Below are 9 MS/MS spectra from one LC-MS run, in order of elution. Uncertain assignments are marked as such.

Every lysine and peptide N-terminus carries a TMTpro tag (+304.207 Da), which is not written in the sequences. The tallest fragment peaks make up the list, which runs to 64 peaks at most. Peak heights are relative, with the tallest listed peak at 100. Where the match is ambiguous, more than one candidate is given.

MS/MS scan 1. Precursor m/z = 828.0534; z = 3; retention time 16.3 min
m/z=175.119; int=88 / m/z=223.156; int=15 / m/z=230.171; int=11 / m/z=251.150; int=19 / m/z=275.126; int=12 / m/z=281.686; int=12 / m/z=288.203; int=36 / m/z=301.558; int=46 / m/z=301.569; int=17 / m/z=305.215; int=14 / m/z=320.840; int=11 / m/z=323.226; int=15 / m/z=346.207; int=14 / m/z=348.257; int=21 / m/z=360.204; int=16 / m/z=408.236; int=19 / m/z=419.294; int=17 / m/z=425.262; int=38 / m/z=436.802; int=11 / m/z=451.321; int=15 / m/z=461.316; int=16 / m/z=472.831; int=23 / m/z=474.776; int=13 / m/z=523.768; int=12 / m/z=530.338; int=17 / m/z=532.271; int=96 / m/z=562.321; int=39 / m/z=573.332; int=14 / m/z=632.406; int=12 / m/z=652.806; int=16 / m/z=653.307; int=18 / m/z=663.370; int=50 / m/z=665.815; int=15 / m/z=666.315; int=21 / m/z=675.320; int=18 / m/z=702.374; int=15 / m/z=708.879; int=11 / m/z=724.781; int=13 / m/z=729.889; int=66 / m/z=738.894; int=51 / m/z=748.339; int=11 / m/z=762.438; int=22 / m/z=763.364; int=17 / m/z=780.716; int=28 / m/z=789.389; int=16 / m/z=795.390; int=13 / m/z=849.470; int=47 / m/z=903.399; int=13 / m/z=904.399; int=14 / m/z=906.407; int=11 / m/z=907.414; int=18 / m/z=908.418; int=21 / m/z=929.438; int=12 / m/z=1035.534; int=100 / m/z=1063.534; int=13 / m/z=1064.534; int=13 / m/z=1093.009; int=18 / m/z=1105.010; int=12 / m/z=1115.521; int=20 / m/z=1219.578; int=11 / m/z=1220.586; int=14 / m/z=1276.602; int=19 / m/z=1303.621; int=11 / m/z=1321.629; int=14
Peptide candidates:
#1 REEQTDTS(+79.97)DGESVTHHIR picked at isotope +1 (confidence 50%)
#2 REEQTDT(+79.97)SDGESVTHHIR picked at isotope +1 (confidence 50%)
Measured neutral mass: 2481.138 Da (M+1 peak)
Peak assignments (top candidate):
y1 175.119
int HI-28 223.156
int HI 251.150
int HH 275.126
y2 288.203
cleaved tag 305.215
b3(2+) 360.204
y3-17 408.236
y3 425.262
b1 461.316
b6(2+) 532.271
y4 562.321
b2-17 573.332
y5 663.370
b3-17 702.374
y6 762.438
y7 849.470
y9 1035.534
b6 1063.534
b6 13C 1064.534
y11-98 1219.578
y11-98 13C 1220.586

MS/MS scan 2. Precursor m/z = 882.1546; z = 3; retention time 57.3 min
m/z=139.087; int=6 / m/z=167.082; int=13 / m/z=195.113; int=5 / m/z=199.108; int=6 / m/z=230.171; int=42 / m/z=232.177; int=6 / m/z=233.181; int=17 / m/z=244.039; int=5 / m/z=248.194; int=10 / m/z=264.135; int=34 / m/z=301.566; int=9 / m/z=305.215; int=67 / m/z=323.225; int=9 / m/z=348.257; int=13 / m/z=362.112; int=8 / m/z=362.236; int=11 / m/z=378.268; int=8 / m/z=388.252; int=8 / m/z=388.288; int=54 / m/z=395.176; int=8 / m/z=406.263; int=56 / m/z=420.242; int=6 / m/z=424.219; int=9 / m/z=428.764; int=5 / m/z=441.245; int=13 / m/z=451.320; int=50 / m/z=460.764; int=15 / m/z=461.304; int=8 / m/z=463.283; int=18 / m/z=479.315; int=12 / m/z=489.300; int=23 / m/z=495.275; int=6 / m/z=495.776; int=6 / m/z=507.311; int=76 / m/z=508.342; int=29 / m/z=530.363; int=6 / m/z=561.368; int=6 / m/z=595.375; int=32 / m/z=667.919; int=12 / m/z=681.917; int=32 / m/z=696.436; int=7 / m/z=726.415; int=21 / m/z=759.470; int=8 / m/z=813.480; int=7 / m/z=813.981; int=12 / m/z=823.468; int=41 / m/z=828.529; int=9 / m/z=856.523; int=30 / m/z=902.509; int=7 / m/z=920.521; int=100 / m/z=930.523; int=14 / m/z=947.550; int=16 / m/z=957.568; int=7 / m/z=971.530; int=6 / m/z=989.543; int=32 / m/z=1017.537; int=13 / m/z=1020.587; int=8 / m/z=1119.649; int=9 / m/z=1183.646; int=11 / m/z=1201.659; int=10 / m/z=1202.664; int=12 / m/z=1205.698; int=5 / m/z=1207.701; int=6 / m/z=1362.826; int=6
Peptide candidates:
#1 TTPPTQKPPS(+79.97)PPMSGK picked at isotope +1 (confidence 99%)
Measured neutral mass: 2643.442 Da (M+1 peak)
Peak assignments:
int PP 195.113
int TP 199.108
cleaved tag 305.215
int PPS(+79.97) 362.112
a1 378.268
b1 406.263
int PPTQ 424.219
y1 451.320
y6(2+) 460.764
a2 479.315
b2-18 489.300
y7-98(2+) 495.275
y7-98(2+) 13C 495.776
b2 507.311
y2 508.342
int KP 530.363
int QK 561.368
y3 595.375
b7(2+) 681.917
y4 726.415
int PTQK 759.470
b10-98(2+) 813.480
b10-98(2+) 13C 813.981
y5 823.468
int PPTQK 856.523
y6-18 902.509
y6 920.521
b6 930.523
y7-98 989.543
y9-98 1183.646
b7 1362.826

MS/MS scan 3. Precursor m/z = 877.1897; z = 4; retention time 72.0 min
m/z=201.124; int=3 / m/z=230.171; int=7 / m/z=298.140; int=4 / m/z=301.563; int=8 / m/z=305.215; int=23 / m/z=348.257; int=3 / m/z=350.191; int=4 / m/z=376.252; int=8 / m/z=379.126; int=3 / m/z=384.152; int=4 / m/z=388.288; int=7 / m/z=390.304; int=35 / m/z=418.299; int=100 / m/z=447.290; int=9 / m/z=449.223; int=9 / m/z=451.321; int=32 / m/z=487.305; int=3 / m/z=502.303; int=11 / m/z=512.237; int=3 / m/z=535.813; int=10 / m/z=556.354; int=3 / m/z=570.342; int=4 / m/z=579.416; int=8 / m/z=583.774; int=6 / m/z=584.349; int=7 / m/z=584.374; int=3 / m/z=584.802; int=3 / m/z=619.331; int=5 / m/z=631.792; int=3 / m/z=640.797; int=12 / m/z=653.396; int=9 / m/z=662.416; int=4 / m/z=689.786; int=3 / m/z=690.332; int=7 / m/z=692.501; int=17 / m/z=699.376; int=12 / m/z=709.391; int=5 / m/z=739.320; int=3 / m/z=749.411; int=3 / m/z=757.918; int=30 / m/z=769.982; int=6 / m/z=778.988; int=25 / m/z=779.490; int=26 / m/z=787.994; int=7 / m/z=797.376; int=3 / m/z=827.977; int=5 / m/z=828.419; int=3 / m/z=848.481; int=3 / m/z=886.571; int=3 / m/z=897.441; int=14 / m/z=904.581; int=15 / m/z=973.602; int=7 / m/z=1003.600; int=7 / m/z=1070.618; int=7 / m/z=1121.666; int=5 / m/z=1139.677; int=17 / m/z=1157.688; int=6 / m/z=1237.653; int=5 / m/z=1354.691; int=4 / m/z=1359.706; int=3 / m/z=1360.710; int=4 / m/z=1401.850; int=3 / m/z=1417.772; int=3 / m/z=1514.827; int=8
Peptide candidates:
#1 AAHDES(+79.97)PGNNVVDISVPPTTDGQRPNK picked at isotope +2 (confidence 90%)
Measured neutral mass: 3504.730 Da (M+2 peak)
Peak assignments:
cleaved tag 305.215
a1 348.257
b4(2+) 350.191
b1 376.252
b2 447.290
b6-98(2+) 449.223
y1 451.321
y6(2+) 502.303
int PPTTD 512.237
a3 556.354
b3 584.349
y3 662.416
b4 699.376
y10(2+) 709.391
y11-17(2+) 749.411
y11(2+) 757.918
b5 828.419
b6-98 897.441
y6 1003.600
y10 1417.772
y11 1514.827

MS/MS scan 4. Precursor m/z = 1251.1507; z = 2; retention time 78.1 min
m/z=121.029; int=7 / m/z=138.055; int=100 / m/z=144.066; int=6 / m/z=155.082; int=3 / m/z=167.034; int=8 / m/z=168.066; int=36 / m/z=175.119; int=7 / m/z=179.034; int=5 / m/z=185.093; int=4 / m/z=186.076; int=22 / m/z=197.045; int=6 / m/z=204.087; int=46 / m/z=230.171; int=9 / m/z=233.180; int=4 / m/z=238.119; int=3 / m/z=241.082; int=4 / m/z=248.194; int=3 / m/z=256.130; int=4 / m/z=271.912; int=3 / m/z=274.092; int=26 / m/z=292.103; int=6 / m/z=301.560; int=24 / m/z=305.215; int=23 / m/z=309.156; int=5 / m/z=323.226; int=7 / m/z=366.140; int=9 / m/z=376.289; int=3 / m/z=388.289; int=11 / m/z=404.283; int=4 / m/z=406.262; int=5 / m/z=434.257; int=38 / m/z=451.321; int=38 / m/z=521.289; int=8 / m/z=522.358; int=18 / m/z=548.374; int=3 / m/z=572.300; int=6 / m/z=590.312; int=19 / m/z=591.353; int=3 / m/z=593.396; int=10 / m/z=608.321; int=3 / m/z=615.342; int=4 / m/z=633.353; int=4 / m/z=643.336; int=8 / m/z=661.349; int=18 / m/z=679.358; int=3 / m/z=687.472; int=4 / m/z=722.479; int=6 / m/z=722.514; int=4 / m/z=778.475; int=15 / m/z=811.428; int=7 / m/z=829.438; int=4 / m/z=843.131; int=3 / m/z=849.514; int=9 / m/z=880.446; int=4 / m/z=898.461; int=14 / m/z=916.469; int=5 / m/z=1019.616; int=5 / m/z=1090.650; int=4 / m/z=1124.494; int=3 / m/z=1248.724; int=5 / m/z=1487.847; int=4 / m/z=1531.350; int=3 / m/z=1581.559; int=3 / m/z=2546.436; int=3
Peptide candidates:
#1 Q(+0.98)S(+79.97)SAPASPAASAAGLAGQAAK (confidence 90%)
Measured neutral mass: 2500.287 Da
Peak assignments:
int SAP-18 238.119
int SAP 256.130
cleaved tag 305.215
a1 406.262
b1 434.257
y1 451.321
y2 522.358
b3-98 590.312
y3 593.396
b4-98 661.349
y5 778.475
b6-98 829.438
y6 849.514
b7-98 916.469
y8 1019.616
y9 1090.650
y11 1248.724
y14 1487.847

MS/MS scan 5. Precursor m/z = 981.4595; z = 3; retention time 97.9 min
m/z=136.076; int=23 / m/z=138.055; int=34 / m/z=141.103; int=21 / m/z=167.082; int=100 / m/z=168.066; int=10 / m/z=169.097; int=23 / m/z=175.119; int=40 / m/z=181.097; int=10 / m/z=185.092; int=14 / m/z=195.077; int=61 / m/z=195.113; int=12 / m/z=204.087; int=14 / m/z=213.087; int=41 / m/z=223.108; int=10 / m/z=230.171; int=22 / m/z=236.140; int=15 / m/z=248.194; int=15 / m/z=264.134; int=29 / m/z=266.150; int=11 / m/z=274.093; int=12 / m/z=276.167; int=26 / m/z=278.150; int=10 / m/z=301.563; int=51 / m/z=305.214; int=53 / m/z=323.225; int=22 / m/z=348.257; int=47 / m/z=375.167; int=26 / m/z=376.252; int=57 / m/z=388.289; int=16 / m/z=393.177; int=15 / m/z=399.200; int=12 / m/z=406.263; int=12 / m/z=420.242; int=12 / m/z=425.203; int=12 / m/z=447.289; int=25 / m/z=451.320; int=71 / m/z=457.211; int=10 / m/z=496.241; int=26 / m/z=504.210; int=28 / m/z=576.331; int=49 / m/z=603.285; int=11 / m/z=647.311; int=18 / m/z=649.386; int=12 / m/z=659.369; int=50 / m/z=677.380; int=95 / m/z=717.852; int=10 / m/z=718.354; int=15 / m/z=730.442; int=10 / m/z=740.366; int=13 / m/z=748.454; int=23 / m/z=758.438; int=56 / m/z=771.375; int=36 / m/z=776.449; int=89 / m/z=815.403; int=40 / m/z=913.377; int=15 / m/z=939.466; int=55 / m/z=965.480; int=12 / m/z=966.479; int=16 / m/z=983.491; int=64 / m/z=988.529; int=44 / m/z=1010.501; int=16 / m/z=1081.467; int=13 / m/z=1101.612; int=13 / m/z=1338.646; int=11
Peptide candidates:
#1 AAETVPDLPS(+79.97)PPTEAPAPAS(+79.97)NTSTR picked at isotope +1 (confidence 35%)
#2 AAETVPDLPS(+79.97)PPTEAPAPASNTS(+79.97)TR picked at isotope +1 (confidence 30%)
#3 AAETVPDLPS(+79.97)PPTEAPAPASNT(+79.97)STR picked at isotope +1 (confidence 20%)
Measured neutral mass: 2941.357 Da (M+1 peak)
Peak assignments (top candidate):
int AP-28 141.103
int AP 169.097
y1 175.119
int PD-28 185.092
int PP 195.113
int PD 213.087
int PAP 266.150
y2 276.167
cleaved tag 305.214
a1 348.257
b1 376.252
int PPTE 425.203
b2 447.289
int PPTEA 496.241
b3 576.331
y6-98 647.311
a4 649.386
b4-18 659.369
b4 677.380
y7-98 718.354
a5 748.454
b5-18 758.438
b5 776.449
y8-98 815.403
y8 913.377
y10-98 983.491
b7 988.529
y10 1081.467
b8 1101.612

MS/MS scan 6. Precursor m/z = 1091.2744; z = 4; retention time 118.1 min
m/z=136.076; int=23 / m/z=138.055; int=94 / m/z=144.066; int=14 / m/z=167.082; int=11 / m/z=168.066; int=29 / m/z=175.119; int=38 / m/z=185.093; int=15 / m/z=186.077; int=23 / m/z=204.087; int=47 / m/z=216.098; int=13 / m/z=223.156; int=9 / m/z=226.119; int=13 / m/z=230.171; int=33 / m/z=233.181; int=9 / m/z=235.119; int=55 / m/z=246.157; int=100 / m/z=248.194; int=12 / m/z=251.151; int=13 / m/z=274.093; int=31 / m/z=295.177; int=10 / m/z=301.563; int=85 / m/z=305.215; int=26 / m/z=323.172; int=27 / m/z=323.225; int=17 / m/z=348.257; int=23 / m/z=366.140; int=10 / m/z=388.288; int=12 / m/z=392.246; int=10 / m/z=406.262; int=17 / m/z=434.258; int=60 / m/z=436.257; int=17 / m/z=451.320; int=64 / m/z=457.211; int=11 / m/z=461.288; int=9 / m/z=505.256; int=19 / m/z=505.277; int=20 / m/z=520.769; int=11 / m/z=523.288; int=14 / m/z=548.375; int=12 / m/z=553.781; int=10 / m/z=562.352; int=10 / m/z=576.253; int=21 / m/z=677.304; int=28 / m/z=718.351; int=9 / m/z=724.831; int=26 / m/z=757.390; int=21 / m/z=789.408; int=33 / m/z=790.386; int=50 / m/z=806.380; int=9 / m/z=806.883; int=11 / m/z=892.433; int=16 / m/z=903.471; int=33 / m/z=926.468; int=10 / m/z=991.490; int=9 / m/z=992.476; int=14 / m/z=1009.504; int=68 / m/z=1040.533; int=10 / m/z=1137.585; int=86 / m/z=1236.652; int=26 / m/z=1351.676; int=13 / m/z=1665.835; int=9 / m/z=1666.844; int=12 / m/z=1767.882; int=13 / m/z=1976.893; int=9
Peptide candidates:
#1 EPSGNHT(+79.97)PPQLSPSLSQSTYTTGGSLDVPHIIMQGDAR picked at isotope +2 (confidence 90%)
Measured neutral mass: 4361.068 Da (M+2 peak)
Peak assignments:
immonium Y 136.076
int PS-18 167.082
y1 175.119
int PS 185.093
int SQ 216.098
int HI-28 223.156
int PQ 226.119
int PH 235.119
y2 246.157
int HI 251.151
cleaved tag 305.215
int PPQ 323.172
a1 406.262
b1 434.258
int PPQL 436.257
int PHII 461.288
b7-98(2+) 505.256
y9(2+) 520.769
int PPQLS 523.288
b8-98(2+) 553.781
y6 677.304
b5 789.408
y7 790.386
b12-18(2+) 806.380
b12-18(2+) 13C 806.883
y8 903.471
b6 926.468
b7-98 1009.504
y9 1040.533
y10 1137.585
y11 1236.652
y12 1351.676
y16 1665.835
y16 13C 1666.844

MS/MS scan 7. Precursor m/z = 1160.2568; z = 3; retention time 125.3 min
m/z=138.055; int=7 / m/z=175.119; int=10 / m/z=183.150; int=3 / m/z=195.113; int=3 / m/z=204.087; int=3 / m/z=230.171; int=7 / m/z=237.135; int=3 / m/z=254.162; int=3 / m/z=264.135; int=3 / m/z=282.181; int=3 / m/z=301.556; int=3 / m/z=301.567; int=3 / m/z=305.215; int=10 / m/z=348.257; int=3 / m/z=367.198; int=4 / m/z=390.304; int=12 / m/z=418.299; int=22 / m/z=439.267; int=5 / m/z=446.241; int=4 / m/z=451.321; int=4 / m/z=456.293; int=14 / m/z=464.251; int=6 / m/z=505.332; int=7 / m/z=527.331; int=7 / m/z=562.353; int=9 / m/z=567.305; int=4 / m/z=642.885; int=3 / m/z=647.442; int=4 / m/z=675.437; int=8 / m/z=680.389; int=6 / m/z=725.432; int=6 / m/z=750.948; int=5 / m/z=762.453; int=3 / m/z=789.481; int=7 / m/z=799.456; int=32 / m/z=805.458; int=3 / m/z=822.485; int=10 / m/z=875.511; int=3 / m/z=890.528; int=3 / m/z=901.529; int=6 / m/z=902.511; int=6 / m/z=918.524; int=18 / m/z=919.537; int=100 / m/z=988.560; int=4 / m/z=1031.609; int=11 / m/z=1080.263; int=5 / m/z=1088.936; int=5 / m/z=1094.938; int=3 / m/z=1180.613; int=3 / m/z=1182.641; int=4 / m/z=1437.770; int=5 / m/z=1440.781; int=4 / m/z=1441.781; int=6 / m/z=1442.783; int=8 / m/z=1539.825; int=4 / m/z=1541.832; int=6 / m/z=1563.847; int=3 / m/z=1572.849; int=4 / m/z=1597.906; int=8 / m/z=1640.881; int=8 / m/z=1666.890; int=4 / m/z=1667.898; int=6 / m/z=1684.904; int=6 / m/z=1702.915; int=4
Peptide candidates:
#1 LSGINEIPRPFS(+79.97)PPVTSNTS(+79.97)PPPTAPLAR picked at isotope +1 (confidence 90%)
Measured neutral mass: 3477.749 Da (M+1 peak)
Peak assignments:
y1 175.119
int PP 195.113
int PR 254.162
int APL 282.181
cleaved tag 305.215
int PPTA 367.198
a1 390.304
b1 418.299
y4-17 439.267
y4 456.293
int PPPTA 464.251
b2 505.332
y5 527.331
b3 562.353
b9(2+) 642.885
a4 647.442
b4 675.437
y7 725.432
b5 789.481
b12-98(2+) 799.456
y8-17 805.458
y8 822.485
a6 890.528
y9-18 901.529
y9-17 902.511
b6 918.524
y9 919.537
y10-98 988.560
b7 1031.609
b12-98 1597.906
y17-98 1684.904

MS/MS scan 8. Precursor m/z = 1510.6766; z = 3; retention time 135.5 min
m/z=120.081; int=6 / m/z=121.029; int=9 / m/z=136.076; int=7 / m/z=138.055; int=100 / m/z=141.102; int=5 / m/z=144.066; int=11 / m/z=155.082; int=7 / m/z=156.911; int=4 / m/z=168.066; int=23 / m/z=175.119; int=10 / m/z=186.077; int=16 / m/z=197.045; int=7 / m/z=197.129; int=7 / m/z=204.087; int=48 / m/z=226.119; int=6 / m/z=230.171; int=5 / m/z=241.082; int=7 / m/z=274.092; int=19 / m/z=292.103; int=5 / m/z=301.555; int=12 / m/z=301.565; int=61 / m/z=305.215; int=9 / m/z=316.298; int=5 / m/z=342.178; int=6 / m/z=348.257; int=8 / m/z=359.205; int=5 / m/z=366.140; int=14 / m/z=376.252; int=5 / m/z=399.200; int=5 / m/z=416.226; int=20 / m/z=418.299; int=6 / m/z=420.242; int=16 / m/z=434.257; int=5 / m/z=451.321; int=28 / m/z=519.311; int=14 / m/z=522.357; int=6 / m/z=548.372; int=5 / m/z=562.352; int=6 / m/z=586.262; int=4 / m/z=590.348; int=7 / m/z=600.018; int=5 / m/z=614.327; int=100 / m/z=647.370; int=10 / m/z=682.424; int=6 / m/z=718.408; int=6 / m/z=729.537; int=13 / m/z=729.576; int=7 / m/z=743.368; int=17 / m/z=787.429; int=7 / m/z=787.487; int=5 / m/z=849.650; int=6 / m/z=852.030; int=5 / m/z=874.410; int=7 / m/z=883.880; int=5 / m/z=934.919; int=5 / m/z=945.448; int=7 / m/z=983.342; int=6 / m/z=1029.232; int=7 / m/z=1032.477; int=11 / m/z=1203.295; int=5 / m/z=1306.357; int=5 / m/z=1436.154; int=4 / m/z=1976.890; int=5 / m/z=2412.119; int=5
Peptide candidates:
#1 DVAGAS(+79.97)WGNVSGEEEEEEDGPAVLVEQLTDSAMEPTGPSR picked at isotope +1 (confidence 50%)
#2 DVAGAS(+79.97)WGN(+0.98)VSGEEEEEEDGPAVLVEQLTDSAMEPTGPSR (confidence 20%)
#3 DVAGASWGNVSGEEEEEEDGPAVLVEQLT(+79.97)DSAMEPTGPSR picked at isotope +1 (confidence 10%)
#4 DVAGASWGNVS(+79.97)GEEEEEEDGPAVLVEQLTDSAMEPTGPSR picked at isotope +1 (confidence 5%)
Measured neutral mass: 4529.008 Da (M+1 peak)
Peak assignments (top candidate):
y1 175.119
int GPA 226.119
cleaved tag 305.215
y3-17 342.178
y3 359.205
y4-17 399.200
y4 416.226
b1 420.242
b2 519.311
a3 562.352
b3 590.348
y6 614.327
b4 647.370
b5 718.408
y7 743.368
b6-98 787.429
y8 874.410
y9 945.448
y10 1032.477

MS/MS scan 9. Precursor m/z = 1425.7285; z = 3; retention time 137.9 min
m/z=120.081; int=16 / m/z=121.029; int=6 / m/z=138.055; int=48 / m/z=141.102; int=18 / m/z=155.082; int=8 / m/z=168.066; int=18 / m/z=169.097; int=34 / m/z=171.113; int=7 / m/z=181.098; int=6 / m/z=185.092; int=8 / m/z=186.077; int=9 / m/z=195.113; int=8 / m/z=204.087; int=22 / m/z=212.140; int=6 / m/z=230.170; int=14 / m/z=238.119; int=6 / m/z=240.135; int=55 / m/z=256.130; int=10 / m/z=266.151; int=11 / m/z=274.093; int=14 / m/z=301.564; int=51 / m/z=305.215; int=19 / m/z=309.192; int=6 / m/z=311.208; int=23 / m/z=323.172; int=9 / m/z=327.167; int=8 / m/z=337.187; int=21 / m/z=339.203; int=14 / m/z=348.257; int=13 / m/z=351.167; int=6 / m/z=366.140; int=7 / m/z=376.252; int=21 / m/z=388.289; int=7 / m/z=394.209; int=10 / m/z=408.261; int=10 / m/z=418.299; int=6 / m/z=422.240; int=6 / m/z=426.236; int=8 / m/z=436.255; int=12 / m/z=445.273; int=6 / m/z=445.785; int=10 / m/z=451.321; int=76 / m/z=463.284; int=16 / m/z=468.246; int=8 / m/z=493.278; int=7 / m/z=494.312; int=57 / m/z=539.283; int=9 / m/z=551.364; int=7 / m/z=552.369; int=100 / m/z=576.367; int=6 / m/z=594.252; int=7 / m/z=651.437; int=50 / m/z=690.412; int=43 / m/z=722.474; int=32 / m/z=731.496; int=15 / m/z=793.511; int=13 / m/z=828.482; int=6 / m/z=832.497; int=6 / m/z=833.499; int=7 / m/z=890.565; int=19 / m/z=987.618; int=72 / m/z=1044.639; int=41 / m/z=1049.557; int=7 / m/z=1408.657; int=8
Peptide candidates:
#1 ASLNPFDEDDLSS(+79.97)PTEGAISPAAVEAFLGPPAAVTK picked at isotope +2 (confidence 40%)
#2 ASLNPFDEDDLSSPTEGAIS(+79.97)PAAVEAFLGPPAAVTK picked at isotope +2 (confidence 35%)
#3 ASLNPFDEDDLS(+79.97)SPTEGAISPAAVEAFLGPPAAVTK picked at isotope +2 (confidence 10%)
#4 ASLNPFDEDDLSSPT(+79.97)EGAISPAAVEAFLGPPAAVTK picked at isotope +2 (confidence 5%)
Measured neutral mass: 4274.164 Da (M+2 peak)
Peak assignments (top candidate):
immonium F 120.081
int PA-28 141.102
int GP 155.082
int PA 169.097
int AV 171.113
int SP 185.092
int PP 195.113
int SPA-18 238.119
int PAA 240.135
int SPA 256.130
int PPA 266.151
cleaved tag 305.215
int GPPA 323.172
int SPAA 327.167
int PPAA 337.187
int PAAV 339.203
a1 348.257
b1 376.252
int PPAAV 436.255
b2-18 445.273
y6(2+) 445.785
y1 451.321
b2 463.284
int PAAVE 468.246
y7(2+) 494.312
int PAAVEA 539.283
y2 552.369
b3 576.367
y3 651.437
b4 690.412
y4 722.474
y5 793.511
y6 890.565
y7 987.618
y8 1044.639
b7 1049.557
b10 1408.657

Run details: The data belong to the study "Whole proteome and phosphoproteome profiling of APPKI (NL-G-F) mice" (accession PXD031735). Material from Mus musculus was analysed. Sample details: material: brain. Proteins were cut into peptides with trypsin. For these measurements the instrument was Q Exactive HF and fragmentation was done by HCD.